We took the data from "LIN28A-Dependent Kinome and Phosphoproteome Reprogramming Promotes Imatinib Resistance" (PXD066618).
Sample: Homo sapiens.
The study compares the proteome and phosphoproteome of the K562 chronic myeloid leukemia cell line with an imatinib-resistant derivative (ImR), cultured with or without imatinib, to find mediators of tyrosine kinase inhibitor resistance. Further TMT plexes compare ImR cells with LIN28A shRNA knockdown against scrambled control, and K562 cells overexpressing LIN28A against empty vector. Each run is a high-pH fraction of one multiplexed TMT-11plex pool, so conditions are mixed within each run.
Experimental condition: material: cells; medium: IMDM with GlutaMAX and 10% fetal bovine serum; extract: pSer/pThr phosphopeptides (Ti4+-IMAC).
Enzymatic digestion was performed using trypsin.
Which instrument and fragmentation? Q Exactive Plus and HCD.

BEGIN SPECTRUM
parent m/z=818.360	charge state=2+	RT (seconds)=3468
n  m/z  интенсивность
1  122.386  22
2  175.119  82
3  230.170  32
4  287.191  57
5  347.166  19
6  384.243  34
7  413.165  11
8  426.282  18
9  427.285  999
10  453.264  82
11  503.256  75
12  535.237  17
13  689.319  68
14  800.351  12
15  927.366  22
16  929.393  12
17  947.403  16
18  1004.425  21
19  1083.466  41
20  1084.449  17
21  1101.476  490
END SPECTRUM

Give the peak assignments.
175.119 = y1, 230.170 = tag ion, 287.191 = b1, 347.166 = y3, 384.243 = b2, 413.165 = internal PGEE, 503.256 = y5, 535.237 = b3, 929.393 = b7-H2O, 947.403 = b7, 1004.425 = b8, 1083.466 = y11-H2O, 1084.449 = y11-NH3, 1101.476 = y11

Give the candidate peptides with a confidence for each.
(+229.16)-GPC(+47.98)PGEEGEGVGDR - 90%

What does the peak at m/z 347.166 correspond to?
The annotation at m/z 347.166 is y3, which stands for the last 3 residues (GDR), charge 1+.